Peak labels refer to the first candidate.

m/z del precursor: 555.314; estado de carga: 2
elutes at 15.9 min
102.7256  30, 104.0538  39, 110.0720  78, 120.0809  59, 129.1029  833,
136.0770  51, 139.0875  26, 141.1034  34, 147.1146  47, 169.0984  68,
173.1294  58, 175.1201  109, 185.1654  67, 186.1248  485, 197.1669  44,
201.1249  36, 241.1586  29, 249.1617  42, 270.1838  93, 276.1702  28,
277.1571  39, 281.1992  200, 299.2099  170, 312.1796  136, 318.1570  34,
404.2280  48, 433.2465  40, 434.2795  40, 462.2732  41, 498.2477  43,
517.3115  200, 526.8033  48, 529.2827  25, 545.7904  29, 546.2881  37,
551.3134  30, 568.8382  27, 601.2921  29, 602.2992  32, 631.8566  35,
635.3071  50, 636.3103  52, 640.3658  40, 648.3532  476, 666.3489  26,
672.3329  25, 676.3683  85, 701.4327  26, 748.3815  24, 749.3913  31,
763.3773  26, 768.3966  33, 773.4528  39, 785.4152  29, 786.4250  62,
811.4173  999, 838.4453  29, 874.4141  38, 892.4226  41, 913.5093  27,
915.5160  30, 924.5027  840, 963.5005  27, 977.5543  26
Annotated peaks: 104.0538 -> Imm-M | 136.0770 -> Imm-Y | 169.0984 -> b2-NH3 | 175.1201 -> y1 | 186.1248 -> b2 | 249.1617 -> int(LY-CO) | 276.1702 -> y2 | 277.1571 -> int(LY) | 281.1992 -> b3-H2O | 299.2099 -> b3 | 404.2280 -> y3 | 434.2795 -> a4 | 462.2732 -> b4 | 517.3115 -> y4 | 526.8033 -> y8 2+ | 648.3532 -> y5 | 811.4173 -> y6 | 924.5027 -> y7
Leading candidate: GKLYMLQTR
Match confidence: almost certain
Not ruled out: none
Formula: C49H84N14O13S
Monoisotopic mass: 1108.6063 Da
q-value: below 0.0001
Neutral mass: 1108.613 Da
Stretches of unproven order: none
Further peaks fit a co-eluting peptide: SLREDALKLHADHR/3 at m/z 554.30, with 201.1249 -> b2 | 312.1796 -> y2 | 498.2477 -> y4 | 635.3071 -> y5 | 672.3329 -> b6 | 785.4152 -> b7 | 913.5093 -> b8

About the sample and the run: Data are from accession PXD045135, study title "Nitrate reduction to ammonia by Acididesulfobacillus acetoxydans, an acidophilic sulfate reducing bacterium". Sample source (organism): Acididesulfobacillus acetoxydans. The protein sample was treated with trypsin for digestion. MS/MS on Orbitrap Exploris 480, fragmentation by HCD.